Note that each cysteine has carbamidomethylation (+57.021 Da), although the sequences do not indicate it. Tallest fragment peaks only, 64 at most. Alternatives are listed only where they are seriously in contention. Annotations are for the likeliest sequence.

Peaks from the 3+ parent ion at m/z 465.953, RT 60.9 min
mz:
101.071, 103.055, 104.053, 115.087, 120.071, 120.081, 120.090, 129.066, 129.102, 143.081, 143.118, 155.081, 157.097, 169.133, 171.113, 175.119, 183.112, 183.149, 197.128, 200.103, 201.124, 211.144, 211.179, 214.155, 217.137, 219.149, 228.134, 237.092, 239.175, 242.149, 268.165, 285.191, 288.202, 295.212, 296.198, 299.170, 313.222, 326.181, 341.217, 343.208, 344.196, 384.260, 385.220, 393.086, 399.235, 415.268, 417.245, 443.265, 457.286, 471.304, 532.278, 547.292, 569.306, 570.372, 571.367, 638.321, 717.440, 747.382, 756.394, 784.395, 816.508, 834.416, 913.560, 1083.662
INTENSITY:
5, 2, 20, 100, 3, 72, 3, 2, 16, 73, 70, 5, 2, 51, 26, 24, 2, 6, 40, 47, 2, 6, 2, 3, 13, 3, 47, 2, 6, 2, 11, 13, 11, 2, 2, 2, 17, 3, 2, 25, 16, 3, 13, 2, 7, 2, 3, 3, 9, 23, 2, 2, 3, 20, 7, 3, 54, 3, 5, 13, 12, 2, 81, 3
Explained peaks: 101.071 (internal AG-CO), 115.087 (a2), 120.081 (imm. F), 129.066 (internal AG), 143.081 (b2), 143.118 (internal GL-CO), 169.133 (internal PV-CO), 171.113 (internal GL), 175.119 (y1), 183.149 (internal LP-CO), 197.128 (internal PV), 200.103 (b3), 211.144 (internal LP), 228.134 (internal GLG), 242.149 (internal AGL), 268.165 (internal GLP), 299.170 (internal AGLG), 326.181 (y3-NH3), 341.217 (internal GLGL), 343.208 (y3), 344.196 (internal PVF), 443.265 (internal PVFV), 457.286 (y8 2+), 471.304 (y4), 570.372 (y5), 717.440 (y6), 816.508 (y7), 913.560 (y8), 1083.662 (y10)
Shortlist:
* AAGLGLPVFVKPAR (secure)
PTMs: none
Elemental formula: C66H110N18O15
Share of listed intensity explained: 81%
Measured neutral mass: 1394.837 Da
Stretches of unproven order: G5-L6, P12-A13

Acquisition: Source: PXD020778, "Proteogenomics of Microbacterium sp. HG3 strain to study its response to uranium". The biological material was derived from Microbacterium sp. Recorded for this sample: strain: HG3. Digestion enzyme: trypsin. These spectra were measured on Q Exactive HF.